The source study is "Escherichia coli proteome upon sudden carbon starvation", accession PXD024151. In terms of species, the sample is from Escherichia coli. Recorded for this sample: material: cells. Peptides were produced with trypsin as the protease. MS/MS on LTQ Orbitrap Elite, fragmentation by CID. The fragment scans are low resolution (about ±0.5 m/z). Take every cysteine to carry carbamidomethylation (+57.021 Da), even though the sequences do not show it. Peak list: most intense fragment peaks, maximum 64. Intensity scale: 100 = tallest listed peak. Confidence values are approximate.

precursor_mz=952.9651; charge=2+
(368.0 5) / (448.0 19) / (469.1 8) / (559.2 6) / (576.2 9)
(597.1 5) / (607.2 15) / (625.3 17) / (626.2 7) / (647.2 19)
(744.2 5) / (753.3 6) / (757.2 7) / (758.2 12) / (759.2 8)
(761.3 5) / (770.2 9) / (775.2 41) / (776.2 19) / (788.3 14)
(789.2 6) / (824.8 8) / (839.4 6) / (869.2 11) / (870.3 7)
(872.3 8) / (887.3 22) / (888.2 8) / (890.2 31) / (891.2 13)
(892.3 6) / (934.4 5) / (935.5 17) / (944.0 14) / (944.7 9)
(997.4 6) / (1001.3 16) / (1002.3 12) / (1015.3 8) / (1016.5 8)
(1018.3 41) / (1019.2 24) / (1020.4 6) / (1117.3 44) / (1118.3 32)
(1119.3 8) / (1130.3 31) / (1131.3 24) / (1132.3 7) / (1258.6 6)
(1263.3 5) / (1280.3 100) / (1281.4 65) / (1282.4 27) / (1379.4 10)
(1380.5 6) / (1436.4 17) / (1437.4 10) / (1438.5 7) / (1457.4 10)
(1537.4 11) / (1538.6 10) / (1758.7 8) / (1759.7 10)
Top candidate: [Gln->pyro-Glu]-QKQTGVYVQDQAQWDK
Assignment confidence: confident
Modified residues: cyclisation to pyroglutamate on the N-terminus; Molecular formula: C84H125N23O28; Calculated monoisotopic mass: 1903.9064 Da; Explained intensity: 83%; Backbone bonds with an ion: 12 of 15; Protein: Ferrichrome outer membrane transporter/phage receptor (fhuA, P06971); Position in protein: 462-477; Organism: Escherichia coli; Observed mass: 1903.916 Da; Order not shown by the fragments: Q1-Q3, W14-D15
What each peak is:
mz,ion
448.0,y3 +WDK
576.2,y4 +Q
647.2,y5 +A
775.2,y6 +Q
890.2,y7 +D
1018.3,y8 +Q
1117.3,y9 +V
1280.3,y10 +Y
1379.4,y11 +V
1436.4,y12 +G
1537.4,y13 +T
368.0,b3 +[Gln->pyro-Glu]-QKQ
469.1,b4 +T
625.3,b6 +GV
788.3,b7 +Y
887.3,b8 +V
1015.3,b9 +Q
1130.3,b10 +D
1258.6,b11 +Q
1758.7,b15
757.2,y6-H2O
758.2,y6-NH3
1001.3,y8-NH3
1263.3,y10-NH3
607.2,b6-H2O
770.2,b7-H2O
869.2,b8-H2O
997.4,b9-H2O
597.1,a6
944.0,p-H2O++
626.2,b6 isotope
776.2,y6 isotope
789.2,b7 isotope
888.2,b8 isotope
891.2,y7 isotope
1002.3,y8-NH3 isotope
1019.2,y8 isotope
1118.3,y9 isotope
1131.3,b10 isotope
1281.4,y10 isotope
1380.5,y11 isotope
1437.4,y12 isotope
1538.6,y13 isotope
1759.7,b15 isotope